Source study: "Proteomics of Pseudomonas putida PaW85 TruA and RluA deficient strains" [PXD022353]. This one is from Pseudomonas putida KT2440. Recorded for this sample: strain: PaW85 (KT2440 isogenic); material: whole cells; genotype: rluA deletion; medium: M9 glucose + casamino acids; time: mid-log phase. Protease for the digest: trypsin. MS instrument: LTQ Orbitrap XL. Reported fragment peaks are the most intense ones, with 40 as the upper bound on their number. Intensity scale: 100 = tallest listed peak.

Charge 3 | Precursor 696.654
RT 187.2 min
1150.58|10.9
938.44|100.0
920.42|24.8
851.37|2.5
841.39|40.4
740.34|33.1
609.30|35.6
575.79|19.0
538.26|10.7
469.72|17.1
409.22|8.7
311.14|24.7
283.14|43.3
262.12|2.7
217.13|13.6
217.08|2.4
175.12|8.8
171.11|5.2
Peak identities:
y1	175.12
internal-FN	262.12
a2	283.14
b2	311.14
y3	409.22
y8++	469.72
y4	538.26
y5	609.30
y6	740.34
y7	841.39
y8-H2O	920.42
y8	938.44
Putative peptide: YFVNTTFNYPTMAEAYR
ID confidence: 99%
Competing matches: nothing close
Modified residues: none | Calculated mass: 2086.9459 Da | Share of listed intensity explained: 87% | Backbone bonds with an ion: 8 of 16 | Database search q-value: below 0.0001 | Protein match: Soluble pyridine nucleotide transhydrogenase (sthA, Q88KY8) | Position in protein: 437-453 | Organism: Pseudomonas putida